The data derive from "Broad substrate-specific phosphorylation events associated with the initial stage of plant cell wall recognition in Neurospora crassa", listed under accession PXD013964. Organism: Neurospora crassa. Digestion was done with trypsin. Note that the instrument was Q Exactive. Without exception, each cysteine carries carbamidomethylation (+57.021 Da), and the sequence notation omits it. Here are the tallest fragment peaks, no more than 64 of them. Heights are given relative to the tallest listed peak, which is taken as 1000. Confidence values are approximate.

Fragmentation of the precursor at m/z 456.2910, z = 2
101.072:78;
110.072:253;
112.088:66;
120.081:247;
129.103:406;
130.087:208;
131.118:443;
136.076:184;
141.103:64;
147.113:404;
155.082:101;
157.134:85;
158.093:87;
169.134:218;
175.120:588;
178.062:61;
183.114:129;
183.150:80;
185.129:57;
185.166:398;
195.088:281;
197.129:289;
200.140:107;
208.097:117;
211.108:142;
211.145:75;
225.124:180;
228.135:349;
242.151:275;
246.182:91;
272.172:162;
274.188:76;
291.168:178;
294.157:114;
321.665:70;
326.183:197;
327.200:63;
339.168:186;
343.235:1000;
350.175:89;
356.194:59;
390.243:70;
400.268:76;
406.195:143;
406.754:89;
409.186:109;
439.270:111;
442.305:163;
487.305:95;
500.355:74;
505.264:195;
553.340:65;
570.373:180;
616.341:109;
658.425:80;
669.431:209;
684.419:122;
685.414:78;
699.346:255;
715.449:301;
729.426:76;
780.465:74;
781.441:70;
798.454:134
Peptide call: LQVQVPVK with an M+1 precursor, probability 0.90; alternatively VPGSAVLIR, probability 0.10
More than one sequence is compatible with the scan.
Chemical formula: C42H75N11O11
Bonds covered: 5 of 7
Precursor neutral mass: 910.567 Da (M+1 peak)
Order not fixed by the main ion series: L1-Q2, V3-Q4
Fragment ions (best match): 343.235 y3, 129.103 y1-H2O, 147.113 y1, 242.151 b2, 669.431 y6, 130.087 y1-NH3, 225.124 b2-NH3, 442.305 y4, 246.182 y2, 101.072 immonium Q, 780.465 y7-NH3, 553.340 y5-NH3, 356.194 internal-QVQ